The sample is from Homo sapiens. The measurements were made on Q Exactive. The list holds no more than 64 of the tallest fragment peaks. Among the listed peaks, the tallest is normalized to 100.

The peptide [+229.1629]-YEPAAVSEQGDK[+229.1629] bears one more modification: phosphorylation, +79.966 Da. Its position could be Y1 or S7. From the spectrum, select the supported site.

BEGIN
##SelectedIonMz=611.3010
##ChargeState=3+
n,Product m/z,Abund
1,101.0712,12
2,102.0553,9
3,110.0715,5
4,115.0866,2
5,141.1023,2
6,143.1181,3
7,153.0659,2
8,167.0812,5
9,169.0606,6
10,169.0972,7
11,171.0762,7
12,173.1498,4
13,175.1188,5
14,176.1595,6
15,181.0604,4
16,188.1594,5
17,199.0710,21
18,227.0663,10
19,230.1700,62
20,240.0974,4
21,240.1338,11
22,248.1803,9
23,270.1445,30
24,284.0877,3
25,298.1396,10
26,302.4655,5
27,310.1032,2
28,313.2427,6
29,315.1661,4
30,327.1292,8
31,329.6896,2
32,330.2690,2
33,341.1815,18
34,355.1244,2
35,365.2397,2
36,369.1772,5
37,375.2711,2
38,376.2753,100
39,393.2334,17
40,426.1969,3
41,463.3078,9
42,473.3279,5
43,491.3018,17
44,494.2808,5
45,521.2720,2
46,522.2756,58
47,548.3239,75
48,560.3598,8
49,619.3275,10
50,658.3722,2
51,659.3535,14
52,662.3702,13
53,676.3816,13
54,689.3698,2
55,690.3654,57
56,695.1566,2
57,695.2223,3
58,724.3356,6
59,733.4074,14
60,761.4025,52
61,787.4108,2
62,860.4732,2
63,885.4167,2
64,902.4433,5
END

The answer is S7, corresponding to [+229.1629]-YEPAAVS[+79.9663]EQGDK[+229.1629]. Judged by b2 at 522.2756, b4 at 690.3654 and b5 at 761.4025, the fit is to S7 and not to Y1.

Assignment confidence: 0.99
Assignments: 101.07: Q immonium | 102.06: E immonium | 141.10: int. PA-CO | 169.10: int. PA | 230.17: tag ion | 240.13: int. PAA | 298.14: int. EPA | 329.69: y4-H2O++ | 365.24: a1 | 369.18: int. EPAA | 376.28: y1 | 393.23: b1 | 491.30: y2 | 494.28: a2 | 522.28: b2 | 548.32: y3 | 619.33: b3 | 658.37: y4-H2O | 659.35: y4-NH3 | 662.37: a4 | 676.38: y4 | 690.37: b4 | 733.41: a5 | 761.40: b5 | 787.41: y5-H2O | 860.47: b6